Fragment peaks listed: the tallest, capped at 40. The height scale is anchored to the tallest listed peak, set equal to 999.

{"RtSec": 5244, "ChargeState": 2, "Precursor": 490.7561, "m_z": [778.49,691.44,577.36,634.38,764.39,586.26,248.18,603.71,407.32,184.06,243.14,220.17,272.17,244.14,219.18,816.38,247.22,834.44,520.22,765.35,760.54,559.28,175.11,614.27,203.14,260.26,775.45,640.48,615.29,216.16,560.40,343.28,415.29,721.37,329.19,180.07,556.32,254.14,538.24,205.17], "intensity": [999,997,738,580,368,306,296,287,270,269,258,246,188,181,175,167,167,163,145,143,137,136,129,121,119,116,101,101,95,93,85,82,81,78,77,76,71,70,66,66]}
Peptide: DSSGGGLFLK (high)
Calculated monoisotopic mass: 979.4975 Da | Precursor mass error: +0.2 ppm | Explained intensity: 53% | From protein: Organic solvent tolerance-like N-terminal domain-containing protein (Bd0840, Q6MPL1) | Residues whose order the peaks leave open: D1-S2, G6-L7
Fragment ions:
mz,ion
175.11,a2
203.14,b2
260.26,y2
272.17,b3-H2O
329.19,b4-H2O
407.32,y3
556.32,b7-H2O
577.36,y5
634.38,y6
691.44,y7
721.37,b8
778.49,y8
816.38,b9-H2O
834.44,b9

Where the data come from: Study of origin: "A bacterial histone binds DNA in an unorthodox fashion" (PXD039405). Experimental condition: organism: Bdellovibrio bacteriovorus; material: cells; extract: sucrose gradient top fraction (soluble cytosolic proteins); method: LTQ Orbitrap Velos, CID, 120 min stepped gradient. Protease for the digest: trypsin. Spectra were acquired by CID fragmentation. Fragments were measured at unit resolution, so match them within 0.5 m/z.